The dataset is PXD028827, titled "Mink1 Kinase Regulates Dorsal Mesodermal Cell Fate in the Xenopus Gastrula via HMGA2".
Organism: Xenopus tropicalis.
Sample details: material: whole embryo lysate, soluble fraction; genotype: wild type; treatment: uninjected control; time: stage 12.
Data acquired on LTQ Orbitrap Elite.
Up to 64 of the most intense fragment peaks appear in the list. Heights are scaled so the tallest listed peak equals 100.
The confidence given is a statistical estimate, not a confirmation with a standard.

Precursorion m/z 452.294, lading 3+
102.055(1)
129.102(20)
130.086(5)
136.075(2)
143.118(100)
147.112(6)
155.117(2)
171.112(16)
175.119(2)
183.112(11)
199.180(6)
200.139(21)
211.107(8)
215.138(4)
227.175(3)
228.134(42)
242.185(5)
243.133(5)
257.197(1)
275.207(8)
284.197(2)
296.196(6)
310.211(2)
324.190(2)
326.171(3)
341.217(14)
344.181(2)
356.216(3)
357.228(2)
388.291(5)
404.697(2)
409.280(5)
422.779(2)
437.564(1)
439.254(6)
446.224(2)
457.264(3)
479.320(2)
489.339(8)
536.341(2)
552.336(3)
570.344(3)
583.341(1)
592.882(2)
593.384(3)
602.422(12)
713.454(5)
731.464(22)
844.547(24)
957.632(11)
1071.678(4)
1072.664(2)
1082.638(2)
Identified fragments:
- y1, 147.112
- y2, 275.207
- y3, 388.291
- y4, 489.339
- y5, 602.422
- y6, 731.464
- y7, 844.547
- y7^2+, 422.779
- y8, 957.632
- y8^2+, 479.320
- y9, 1071.678
- y9^2+, 536.341
- y10^2+, 592.882
- b2, 171.112
- b3, 284.197
- y1-H2O, 129.102
- y1-NH3, 130.086
- y2-H2O, 257.197
- y6-H2O, 713.454
- y6-H2O^2+, 357.228
- a2, 143.118
- internal IL-CO, 199.180
- internal LN-CO, 200.139
- internal LT, 215.138
- internal IL, 227.175
- internal LN, 228.134
- internal LK, 242.185
- internal LQ(+0.98), 243.133
- internal Q(+0.98)LT-H2O, 326.171
- internal ILN, 341.217
- internal Q(+0.98)LT, 344.181
- internal LLQ(+0.98), 356.216
- internal LQ(+0.98)LT, 457.264
- y9 M+1, 1072.664
Best candidate: GILNLLQ(+0.98)LTLKK (near certain)
Modifications: deamidation on Q7 | Formula: C63H115N15O17 | Theoretical neutral mass: 1353.8595 Da | Explained intensity: 85% | Backbone bonds with an ion: 10 of 11 | Neutral mass: 1353.860 Da